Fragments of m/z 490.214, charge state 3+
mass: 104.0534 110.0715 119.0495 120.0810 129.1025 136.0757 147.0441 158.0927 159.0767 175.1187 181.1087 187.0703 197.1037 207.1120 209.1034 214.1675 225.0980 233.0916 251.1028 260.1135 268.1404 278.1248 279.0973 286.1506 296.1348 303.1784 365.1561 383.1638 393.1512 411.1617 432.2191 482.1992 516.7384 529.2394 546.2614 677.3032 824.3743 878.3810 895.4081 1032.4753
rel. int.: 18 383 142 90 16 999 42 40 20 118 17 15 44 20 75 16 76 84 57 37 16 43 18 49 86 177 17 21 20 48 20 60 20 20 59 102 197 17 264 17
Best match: YDASHAFMNEQR
Conf.: very high, 99%
Other candidates: none close
Mods: none
Theoretical neutral mass: 1467.6201 Da
Bonds covered: 9 of 11
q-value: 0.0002
Marked peaks:
175.1187 y1
303.1784 y2
432.2191 y3
546.2614 y4
677.3032 y5
824.3743 y6
895.4081 y7
1032.4753 y8
516.7384 y8^2+
279.0973 b2
158.0927 y1-17
286.1506 y2-17
529.2394 y4-17
878.3810 y7-17
251.1028 a2
159.0767 internal AS
181.1087 internal HA-28
187.0703 internal DA
197.1037 internal SH-28
209.1034 internal HA
225.0980 internal SH
278.1248 internal ASH-18
296.1348 internal ASH
411.1617 internal DASH
104.0534 imm M
110.0715 imm H
120.0810 imm F
136.0757 imm Y

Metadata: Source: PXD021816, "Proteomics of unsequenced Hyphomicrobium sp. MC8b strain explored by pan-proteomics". The sample under study is from Hyphomicrobium sp. MC8b. Differential label-free shotgun proteomics of the unsequenced dichloromethane-degrading bacterium Hyphomicrobium sp. MC8b grown with dichloromethane or methanol as sole carbon source (five biological replicates each in the study), searched against a pan-proteome database of 13 Hyphomicrobium genomes. The aim was to identify proteins needed for dichloromethane degradation, notably the DcmA dehalogenase. The sample: strain: MC8b; material: cells; medium: mineral minimal medium; time: exponential phase; genome: PRJEB40967. Digested with trypsin. The spectra were recorded on Q Exactive HF.